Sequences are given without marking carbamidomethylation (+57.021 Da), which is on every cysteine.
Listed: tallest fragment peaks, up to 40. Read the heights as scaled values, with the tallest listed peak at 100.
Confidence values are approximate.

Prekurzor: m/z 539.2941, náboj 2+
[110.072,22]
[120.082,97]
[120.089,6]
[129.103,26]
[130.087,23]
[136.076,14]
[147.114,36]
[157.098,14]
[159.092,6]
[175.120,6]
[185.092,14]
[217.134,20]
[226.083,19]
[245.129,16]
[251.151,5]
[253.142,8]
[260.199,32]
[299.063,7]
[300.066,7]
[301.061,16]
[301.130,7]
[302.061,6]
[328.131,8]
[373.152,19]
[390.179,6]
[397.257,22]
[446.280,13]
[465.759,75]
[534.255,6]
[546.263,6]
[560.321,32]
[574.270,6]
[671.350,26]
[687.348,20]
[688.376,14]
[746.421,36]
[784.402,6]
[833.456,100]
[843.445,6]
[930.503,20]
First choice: FPSSYVHLK
Confidence in the match: near certain, 98%
Other candidates: -
Modified residues: none
Formula: C52H76N12O13
Theoretical neutral mass: 1076.5655 Da
Neutral mass: 1076.574 Da
Stretches of unproven order: S4-V6
Fragment annotation: 110.072 = imm(H), 120.082 = imm(F), 129.103 = y1-H2O+, 130.087 = y1-NH3+, 136.076 = imm(Y), 147.114 = y1+, 157.098 = int. PS-CO, 185.092 = int. PS, 217.134 = a2+, 245.129 = b2+, 251.151 = int. HL, 260.199 = y2+, 397.257 = y3+, 465.759 = y8++, 534.255 = int. PSSYV, 746.421 = y6+, 833.456 = y7+, 930.503 = y8+

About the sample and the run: Sample source (organism): Homo sapiens. The fragments were produced by HCD.